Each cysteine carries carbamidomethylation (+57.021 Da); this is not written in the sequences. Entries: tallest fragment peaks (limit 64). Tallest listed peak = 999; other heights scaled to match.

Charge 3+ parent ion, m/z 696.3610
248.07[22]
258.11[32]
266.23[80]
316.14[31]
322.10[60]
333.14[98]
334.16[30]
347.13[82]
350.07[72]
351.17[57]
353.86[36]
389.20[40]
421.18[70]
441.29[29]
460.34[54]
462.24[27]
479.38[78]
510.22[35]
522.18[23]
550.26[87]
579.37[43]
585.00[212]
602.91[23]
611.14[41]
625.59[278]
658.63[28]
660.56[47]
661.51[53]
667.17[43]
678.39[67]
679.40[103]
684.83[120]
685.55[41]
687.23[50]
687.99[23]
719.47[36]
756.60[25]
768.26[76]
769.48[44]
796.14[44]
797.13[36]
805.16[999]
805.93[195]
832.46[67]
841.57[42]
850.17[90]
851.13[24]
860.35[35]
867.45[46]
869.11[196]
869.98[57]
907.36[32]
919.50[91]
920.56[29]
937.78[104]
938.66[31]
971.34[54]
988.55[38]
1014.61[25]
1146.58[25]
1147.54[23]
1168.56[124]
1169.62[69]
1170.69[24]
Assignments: 389.20 is y3, 768.26 is y6, 867.45 is y7, 1014.61 is y8, 1168.56 is y10, 585.00 is y10^2, 684.83 is y12^2, 805.16 is y15^2, 869.11 is y16^2, 937.78 is y17^2, 625.59 is y17^3, 479.38 is b4, 919.50 is b9, 460.34 is b9^2, 850.17 is b16^2, 258.11 is y2-NH3, 333.14 is b3-H2O, 462.24 is b4-NH3, 920.56 is b9+i, 1169.62 is y10+i
Match: NVHKPSGAKPGFVTYDNQK (0.99)
Mods: none
Elemental formula: C93H143N27O28
Theoretical neutral mass: 2086.0596 Da
Mass error: +0.8 ppm
Backbone bonds with an ion: 9 of 18
Protein match: Rqc2 homolog RqcH (rqcH, A0A0H3K7Q0)
Location: 530-548
Observed mass: 2086.061 Da

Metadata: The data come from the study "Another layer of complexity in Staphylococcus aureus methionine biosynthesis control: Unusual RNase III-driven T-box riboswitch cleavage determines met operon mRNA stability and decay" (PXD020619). Sample origin: Staphylococcus aureus subsp. aureus str. Newman. The sample: strain: Newman; material: cells; medium: chemically defined medium without methionine; treatment: methionine addition after methionine deprivation; dose: 10 mM methionine; time: 240 min after methionine addition; method: Orbitrap Elite, label-free. Enzymatic digestion was performed using trypsin. MS2 fragmentation method: CID. MS2 resolution: low (0.5 m/z tolerance).